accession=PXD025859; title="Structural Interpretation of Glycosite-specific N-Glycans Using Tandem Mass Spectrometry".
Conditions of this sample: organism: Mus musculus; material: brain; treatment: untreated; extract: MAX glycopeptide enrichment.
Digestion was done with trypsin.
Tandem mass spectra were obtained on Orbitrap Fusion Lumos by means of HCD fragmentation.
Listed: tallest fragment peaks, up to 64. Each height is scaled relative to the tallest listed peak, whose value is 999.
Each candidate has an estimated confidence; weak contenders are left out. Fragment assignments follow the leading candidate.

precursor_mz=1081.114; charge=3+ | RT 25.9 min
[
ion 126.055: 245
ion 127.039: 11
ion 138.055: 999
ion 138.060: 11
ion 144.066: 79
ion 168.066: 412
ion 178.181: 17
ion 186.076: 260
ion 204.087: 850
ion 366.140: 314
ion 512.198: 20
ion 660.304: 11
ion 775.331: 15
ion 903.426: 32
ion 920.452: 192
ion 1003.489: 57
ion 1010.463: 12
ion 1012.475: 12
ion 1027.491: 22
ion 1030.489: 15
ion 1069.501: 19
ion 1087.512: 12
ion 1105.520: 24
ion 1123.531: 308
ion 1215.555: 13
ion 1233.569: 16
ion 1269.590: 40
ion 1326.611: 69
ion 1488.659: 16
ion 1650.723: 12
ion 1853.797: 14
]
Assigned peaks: -
Assignment: none found